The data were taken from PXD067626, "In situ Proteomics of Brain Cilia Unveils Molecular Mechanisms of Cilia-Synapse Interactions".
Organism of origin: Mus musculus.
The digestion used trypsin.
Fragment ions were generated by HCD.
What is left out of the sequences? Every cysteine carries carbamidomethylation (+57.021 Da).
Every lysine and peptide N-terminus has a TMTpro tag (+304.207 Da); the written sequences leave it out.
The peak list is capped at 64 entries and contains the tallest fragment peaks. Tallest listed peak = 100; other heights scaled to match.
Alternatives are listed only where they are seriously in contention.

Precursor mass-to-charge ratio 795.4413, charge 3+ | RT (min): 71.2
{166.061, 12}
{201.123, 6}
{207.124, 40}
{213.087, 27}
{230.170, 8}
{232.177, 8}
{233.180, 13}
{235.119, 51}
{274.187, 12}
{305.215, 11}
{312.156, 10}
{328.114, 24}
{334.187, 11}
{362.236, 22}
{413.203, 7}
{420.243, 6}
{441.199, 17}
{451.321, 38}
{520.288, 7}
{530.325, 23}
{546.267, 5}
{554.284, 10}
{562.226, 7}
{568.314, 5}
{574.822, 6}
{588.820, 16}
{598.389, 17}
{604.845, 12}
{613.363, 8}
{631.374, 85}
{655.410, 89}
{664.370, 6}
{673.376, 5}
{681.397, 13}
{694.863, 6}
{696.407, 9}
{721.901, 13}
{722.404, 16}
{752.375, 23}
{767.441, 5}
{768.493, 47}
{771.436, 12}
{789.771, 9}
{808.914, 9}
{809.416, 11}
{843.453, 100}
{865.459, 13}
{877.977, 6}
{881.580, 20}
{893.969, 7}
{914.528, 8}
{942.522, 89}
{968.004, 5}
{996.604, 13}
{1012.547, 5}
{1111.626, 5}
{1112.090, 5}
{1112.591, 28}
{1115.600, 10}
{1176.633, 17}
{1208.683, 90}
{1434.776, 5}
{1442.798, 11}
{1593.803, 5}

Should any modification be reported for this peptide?
Negative.

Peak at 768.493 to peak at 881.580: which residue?
Between the peaks lies a gap of 113.087, matching leucine or isoleucine (L/I), for which the residue mass is 113.084.

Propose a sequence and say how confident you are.
GPATPDVPHPDDLIGFK
Est. probability: 99%

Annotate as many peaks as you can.
207.12 internal-PH-CO; 213.09 internal-PD; 235.12 internal-PH; 305.22 cleaved tag; 312.16 internal-PDV; 328.11 internal-PDD; 334.19 internal-VPH; 362.24 b1; 413.20 internal-TPDV; 441.20 internal-PDDL; 451.32 y1; 530.33 b3; 546.27 internal-PDVPH; 554.28 internal-PDDLI; 562.23 internal-PHPDD; 588.82 b9^2; 598.39 y2; 604.85 y8^2; 613.36 b4-H2O; 631.37 b4; 655.41 y3; 664.37 y9-H2O^2; 673.38 y9^2; 694.86 b11^2; 721.90 y10^2; 722.40 y10^2 iso1; 752.38 b12^2; 768.49 y4; 771.44 y11^2; 789.77 prec-NH3^3; 808.91 b13^2; 809.42 b13^2 iso1; 843.45 b6; 865.46 b14^2; 881.58 y5; 893.97 b15^2; 914.53 a7; 942.52 b7; 996.60 y6; 1111.63 y7; 1176.63 b9; 1208.68 y8; 1442.80 y10

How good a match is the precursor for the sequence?
With a calculated m/z of 795.4417, the error comes to -0.5 ppm.

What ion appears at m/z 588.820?
The peak at m/z 588.820 is b9^2: the first 9 residues (GPATPDVPH), charge 2+.